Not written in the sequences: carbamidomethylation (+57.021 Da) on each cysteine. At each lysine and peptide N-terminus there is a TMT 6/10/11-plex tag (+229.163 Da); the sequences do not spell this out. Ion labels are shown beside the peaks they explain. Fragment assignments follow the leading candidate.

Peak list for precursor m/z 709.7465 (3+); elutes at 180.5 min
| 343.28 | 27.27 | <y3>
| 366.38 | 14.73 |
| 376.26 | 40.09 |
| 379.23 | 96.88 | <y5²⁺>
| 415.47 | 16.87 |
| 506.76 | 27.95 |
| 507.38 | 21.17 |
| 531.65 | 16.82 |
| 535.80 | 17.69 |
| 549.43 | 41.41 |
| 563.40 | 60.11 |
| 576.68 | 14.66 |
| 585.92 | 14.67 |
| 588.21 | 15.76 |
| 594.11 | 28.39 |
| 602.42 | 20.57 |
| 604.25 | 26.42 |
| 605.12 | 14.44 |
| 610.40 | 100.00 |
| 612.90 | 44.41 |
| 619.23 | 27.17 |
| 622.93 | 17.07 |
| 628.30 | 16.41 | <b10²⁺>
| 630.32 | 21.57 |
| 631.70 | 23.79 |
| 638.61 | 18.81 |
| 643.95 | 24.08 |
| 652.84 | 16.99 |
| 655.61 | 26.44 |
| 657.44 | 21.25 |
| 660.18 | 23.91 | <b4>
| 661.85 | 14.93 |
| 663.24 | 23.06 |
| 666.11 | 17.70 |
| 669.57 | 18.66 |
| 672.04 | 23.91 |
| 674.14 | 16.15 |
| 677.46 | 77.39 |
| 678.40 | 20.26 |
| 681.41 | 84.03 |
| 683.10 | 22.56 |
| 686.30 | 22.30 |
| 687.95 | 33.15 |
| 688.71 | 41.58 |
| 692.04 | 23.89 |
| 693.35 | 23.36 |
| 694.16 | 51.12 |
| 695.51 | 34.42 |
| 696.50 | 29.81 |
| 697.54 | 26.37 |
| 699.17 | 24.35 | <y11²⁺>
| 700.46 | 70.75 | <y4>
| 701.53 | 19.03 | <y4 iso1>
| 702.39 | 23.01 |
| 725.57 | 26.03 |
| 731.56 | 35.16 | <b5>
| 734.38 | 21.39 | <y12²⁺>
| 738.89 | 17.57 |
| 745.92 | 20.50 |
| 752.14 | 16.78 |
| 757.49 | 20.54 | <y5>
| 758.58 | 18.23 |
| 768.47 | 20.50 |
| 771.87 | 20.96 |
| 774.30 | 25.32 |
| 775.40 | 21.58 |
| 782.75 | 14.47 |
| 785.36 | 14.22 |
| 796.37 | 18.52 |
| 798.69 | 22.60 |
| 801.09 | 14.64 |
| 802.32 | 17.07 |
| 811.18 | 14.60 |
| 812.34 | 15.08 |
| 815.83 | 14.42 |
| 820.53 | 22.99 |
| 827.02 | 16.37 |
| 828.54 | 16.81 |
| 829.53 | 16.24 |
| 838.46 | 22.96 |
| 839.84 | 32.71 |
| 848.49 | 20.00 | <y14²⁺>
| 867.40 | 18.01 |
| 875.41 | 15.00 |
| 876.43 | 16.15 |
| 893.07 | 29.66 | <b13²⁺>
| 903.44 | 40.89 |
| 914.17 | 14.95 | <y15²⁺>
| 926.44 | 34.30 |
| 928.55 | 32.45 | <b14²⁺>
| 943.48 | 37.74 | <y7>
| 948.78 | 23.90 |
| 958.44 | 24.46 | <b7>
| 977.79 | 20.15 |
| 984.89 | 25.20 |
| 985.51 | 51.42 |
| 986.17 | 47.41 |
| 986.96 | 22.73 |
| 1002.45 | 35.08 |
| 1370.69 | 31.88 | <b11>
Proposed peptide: AMVEAVQLIADGKAPR (prob. 98%)
Modifications: only the fixed ones
Theoretical neutral mass: 2126.2287 Da
Error: -5.2 ppm
Neutral mass: 2126.218 Da

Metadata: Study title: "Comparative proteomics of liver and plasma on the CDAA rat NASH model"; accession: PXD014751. This sample is of Rattus norvegicus origin. Sample conditions: strain: Han Wistar (RjHan:WI); time: 12 weeks on diet; diet: CDAA and CSAA animals mixed in one TMT plex. Digestion: trypsin. Instrument: Orbitrap Fusion Lumos (fragmentation by CID). MS2 resolution: low (0.5 m/z tolerance).